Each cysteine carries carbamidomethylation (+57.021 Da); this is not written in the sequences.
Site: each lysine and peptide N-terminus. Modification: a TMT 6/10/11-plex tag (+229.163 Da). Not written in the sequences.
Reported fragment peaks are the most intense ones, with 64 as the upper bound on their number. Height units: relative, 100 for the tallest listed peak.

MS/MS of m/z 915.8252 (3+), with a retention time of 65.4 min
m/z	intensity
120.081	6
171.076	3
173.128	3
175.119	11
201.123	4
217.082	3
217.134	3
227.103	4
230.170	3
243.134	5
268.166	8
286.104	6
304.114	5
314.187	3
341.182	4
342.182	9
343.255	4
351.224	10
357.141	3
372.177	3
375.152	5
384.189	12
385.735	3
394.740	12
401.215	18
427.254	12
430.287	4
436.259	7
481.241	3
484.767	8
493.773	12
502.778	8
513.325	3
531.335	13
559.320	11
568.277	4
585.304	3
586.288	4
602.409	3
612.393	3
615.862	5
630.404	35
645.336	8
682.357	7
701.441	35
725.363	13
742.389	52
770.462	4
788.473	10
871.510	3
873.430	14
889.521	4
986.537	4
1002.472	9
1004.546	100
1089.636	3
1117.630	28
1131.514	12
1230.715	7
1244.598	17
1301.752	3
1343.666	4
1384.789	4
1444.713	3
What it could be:
1. LSTVASTDILATVLEEMPPFPER (99%)
Elemental formula: C120[13C]4H202N27[15N]O39S
Calculated monoisotopic mass: 2744.4509 Da
Error: +1.0 ppm
Matched intensity: 80%
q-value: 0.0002
Precursor neutral mass: 2744.454 Da
Stretches of unproven order: P19-F20, P21-E22
Fragment ions: 175.12 [y1] | 401.22 [y3] | 645.34 [y5] | 742.39 [y6] | 873.43 [y7] | 1002.47 [y8] | 1131.51 [y9] | 1244.60 [y10] | 1343.67 [y11] | 1444.71 [y12] | 343.26 [b1] | 430.29 [b2] | 531.34 [b3] | 630.40 [b4] | 701.44 [b5] | 788.47 [b6] | 889.52 [b7] | 1004.55 [b8] | 1117.63 [b9] | 1230.72 [b10] | 1301.75 [b11] | 384.19 [y3-NH3] | 725.36 [y6-NH3] | 513.33 [b3-H2O] | 612.39 [b4-H2O] | 770.46 [b6-H2O] | 871.51 [b7-H2O] | 986.54 [b8-H2O] | 1384.79 [b12-H2O] | 602.41 [a4] | 1089.64 [a9] | 173.13 [int. TV-CO] | 201.12 [int. TV] | 217.08 [int. TD] | 227.10 [int. PE] | 243.13 [int. LE] | 286.10 [int. STD-H2O] | 304.11 [int. STD] | 342.18 [int. PPF] | 372.18 [int. LEE] | 375.15 [int. ASTD] | 568.28 [int. PPFPE] | 120.08 [Imm-F] | 230.17 [tag ion]

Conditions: Organism of origin: Rattus norvegicus. Brain proteomes of two parental rat strains and 29 HXB/BXH recombinant inbred strains were profiled by TMT-based proteomics to map genetic regulation of protein expression. Runs are fractions of pooled TMT-labelled samples, so individual strains are mixed within each run. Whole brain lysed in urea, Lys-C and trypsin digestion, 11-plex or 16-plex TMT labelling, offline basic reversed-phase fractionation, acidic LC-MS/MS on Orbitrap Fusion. Conditions of this sample: material: whole brain. Enzyme used for proteolysis: trypsin. Instrument used: Orbitrap Fusion. Fragmentation used: HCD.